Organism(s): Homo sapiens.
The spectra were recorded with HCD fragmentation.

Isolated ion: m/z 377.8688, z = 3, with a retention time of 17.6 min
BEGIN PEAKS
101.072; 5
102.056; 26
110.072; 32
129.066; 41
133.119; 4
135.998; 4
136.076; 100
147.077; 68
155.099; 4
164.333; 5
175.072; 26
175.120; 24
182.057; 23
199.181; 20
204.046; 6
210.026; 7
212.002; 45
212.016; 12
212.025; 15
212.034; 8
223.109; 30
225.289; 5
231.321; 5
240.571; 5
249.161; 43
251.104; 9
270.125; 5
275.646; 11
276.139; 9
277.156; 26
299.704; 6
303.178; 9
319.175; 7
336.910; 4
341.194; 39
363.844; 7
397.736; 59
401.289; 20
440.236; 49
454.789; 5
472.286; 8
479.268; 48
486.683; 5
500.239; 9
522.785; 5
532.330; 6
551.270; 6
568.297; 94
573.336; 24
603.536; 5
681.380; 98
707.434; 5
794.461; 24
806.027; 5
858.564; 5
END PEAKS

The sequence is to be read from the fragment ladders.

The precursor is at m/z 377.8688, its charge is 3+, and its neutral mass is 1130.585 Da.

y series, C-terminal residue first, counted from water plus a proton (19.018):
y1 175.120: +156.102 = R
y2 303.178: +128.058 = Q
y3 440.236: +137.058 = H
y4 568.297: +128.061 = Q
y5 681.380: +113.083 = L/I
y6 794.461: +113.081 = L/I
Last y -> MH+ (whole peptide): 337.13 = residues left unassigned

So far the sequence reads (337.13 Da)LLQHQR, with masses in place of the unread parts. Each L may be isoleucine.

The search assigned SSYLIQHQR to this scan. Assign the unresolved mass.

337.13: SSY, 337.127 by calculation
Its calculated mass is 1130.583 Da, and the precursor gives 1130.585.

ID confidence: very high
Labelled peaks:
175.120  y1
303.178  y2
440.236  y3
568.297  y4
681.380  y5
341.194  y5^2
794.461  y6
397.736  y6^2
479.268  y7^2
522.785  y8^2
175.072  b2
551.270  y4-17
276.139  y4-17^2
147.077  a2
223.109  SY-28 internal
249.161  YL-28 internal
251.104  SY internal
277.156  YL internal
101.072  Q immonium
110.072  H immonium
136.076  Y immonium